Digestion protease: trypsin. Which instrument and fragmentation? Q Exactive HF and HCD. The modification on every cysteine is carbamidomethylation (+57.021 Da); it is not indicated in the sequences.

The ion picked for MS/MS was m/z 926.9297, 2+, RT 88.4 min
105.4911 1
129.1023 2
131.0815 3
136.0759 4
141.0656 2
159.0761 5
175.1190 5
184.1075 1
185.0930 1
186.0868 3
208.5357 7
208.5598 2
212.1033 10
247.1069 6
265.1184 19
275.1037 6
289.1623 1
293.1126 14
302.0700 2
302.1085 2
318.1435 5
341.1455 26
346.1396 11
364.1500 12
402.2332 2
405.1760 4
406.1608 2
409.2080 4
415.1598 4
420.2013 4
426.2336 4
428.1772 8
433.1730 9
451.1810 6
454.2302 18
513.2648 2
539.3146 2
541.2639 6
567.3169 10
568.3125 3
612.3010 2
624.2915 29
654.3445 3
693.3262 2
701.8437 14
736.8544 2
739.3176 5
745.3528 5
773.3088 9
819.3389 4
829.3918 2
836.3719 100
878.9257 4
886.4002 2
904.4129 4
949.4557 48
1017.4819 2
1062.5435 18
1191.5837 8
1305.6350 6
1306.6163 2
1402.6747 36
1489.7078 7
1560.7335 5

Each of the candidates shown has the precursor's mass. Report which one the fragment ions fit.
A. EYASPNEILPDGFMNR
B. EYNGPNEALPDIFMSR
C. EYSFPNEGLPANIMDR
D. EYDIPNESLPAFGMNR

A fits best.

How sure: 99%
Labelled peaks: 175.1190 [y1 +R]; 289.1623 [y2 +N]; 420.2013 [y3 +M]; 624.2915 [y5 +GF]; 739.3176 [y6 +D]; 836.3719 [y7 +P]; 949.4557 [y8 +L]; 1062.5435 [y9 +I]; 1191.5837 [y10 +E]; 1305.6350 [y11 +N]; 1402.6747 [y12 +P]; 701.8437 [y12++]; 1489.7078 [y13 +S]; 745.3528 [y13++]; 1560.7335 [y14 +A]; 293.1126 [b2 +EY]; 364.1500 [b3 +A]; 451.1810 [b4 +S]; 904.4129 [b8]; 1017.4819 [b9 +L]; 819.3389 [y7-NH3]; 693.3262 [y12-NH3++]; 275.1037 [b2-H2O]; 346.1396 [b3-H2O]; 433.1730 [b4-H2O]; 773.3088 [b7-H2O]; 886.4002 [b8-H2O]; 265.1184 [a2]; 131.0815 [internal AS-CO]; 141.0656 [internal AS-H2O]; 159.0761 [internal AS]; 184.1075 [internal PN-CO]; 185.0930 [internal SP]; 212.1033 [internal PN]; 341.1455 [internal PNE]; 428.1772 [internal SPNE]; 454.2302 [internal PNEI]; 567.3169 [internal PNEIL]; 136.0759 [immonium Y]